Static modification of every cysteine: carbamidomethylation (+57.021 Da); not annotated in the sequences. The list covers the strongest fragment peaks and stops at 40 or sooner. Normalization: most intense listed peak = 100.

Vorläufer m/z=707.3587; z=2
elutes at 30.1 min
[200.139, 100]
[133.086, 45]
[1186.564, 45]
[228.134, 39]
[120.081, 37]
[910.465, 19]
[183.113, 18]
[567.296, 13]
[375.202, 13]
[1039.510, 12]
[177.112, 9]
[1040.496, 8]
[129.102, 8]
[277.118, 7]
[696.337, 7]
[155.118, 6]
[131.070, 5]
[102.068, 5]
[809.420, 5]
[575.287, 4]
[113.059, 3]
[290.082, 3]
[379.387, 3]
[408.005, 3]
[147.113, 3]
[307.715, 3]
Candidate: NLFETIECFLK
P(correct): 0.99
Modifications: only the fixed ones; Chemical formula: C65H100N14O19S; Theoretical neutral mass: 1412.7010 Da; Error: +1.3 ppm; Backbone bonds with an ion: 7 of 10; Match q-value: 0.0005; Precursor neutral mass: 1412.703 Da; Stretches of unproven order: N1-L2, C8-L10
Peak labels:
120.081,imm(F)
129.102,y1-H2O
147.113,y1
200.139,a2
228.134,b2
277.118,internal FE
290.082,internal EC
375.202,b3
567.296,y4
696.337,y5
809.420,y6
910.465,y7
1039.510,y8

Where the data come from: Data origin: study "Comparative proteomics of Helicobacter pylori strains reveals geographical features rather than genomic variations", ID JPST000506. Digested with trypsin.